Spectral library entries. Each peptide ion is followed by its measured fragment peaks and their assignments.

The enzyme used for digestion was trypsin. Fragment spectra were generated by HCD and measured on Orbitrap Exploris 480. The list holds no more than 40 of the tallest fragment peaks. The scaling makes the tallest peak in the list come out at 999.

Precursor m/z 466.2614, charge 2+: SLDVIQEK
101.071 10 immonium Q
128.108 17
129.103 18 y1-H2O
147.114 20 y1
173.129 999 a2
187.109 34 DV-CO internal
201.125 194 b2
215.104 46 DV internal
229.119 29
242.151 38 IQ internal
258.110 35 QE internal
258.146 35 y2-H2O
276.157 52 y2
316.152 120 b3
328.189 44 LDV internal
345.213 13
371.196 24 IQE internal
386.206 78 y3-H2O
387.186 87 y3-NH3
404.216 93 y3
415.219 14 b4
456.245 31 DVIQ internal
492.243 19
517.301 191 y4
585.298 28
591.312 17
616.369 135 y5
704.395 18
713.391 16 y6-H2O
714.375 26 y6-NH3
731.398 689 y6
819.426 19
844.488 15 y7
Chance of being right: 99%